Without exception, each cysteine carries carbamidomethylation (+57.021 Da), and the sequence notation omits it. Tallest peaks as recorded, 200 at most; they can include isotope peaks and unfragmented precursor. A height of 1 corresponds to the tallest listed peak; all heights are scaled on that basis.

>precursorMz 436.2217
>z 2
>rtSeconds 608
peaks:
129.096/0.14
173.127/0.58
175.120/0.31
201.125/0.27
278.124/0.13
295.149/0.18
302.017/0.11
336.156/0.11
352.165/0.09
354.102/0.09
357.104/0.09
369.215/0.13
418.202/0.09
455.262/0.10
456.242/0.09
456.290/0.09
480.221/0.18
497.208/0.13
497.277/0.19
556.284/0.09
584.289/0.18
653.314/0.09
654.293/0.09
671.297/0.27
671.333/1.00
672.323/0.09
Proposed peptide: TVSSQGHR (prob. 99%)
Calculated monoisotopic mass: 870.4308 Da
Mass error: -2.2 ppm
Share of listed intensity explained: 69%
Bonds covered: 5 of 7
Marked peaks:
| m/z | ion |
|---|---|
| 173.127 | a2 |
| 175.120 | y1 |
| 201.125 | b2 |
| 295.149 | y2-NH3 |
| 336.156 | y6^2 |
| 352.165 | y3-NH3 |
| 369.215 | y3 |
| 480.221 | y4-NH3 |
| 497.277 | y4 |
| 584.289 | y5 |
| 653.314 | y6-H2O |
| 654.293 | y6-NH3 |
| 671.333 | y6 |

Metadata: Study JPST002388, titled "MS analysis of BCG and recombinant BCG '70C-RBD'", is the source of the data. The proteins had been digested by trypsin. Recorded on TripleTOF 5600.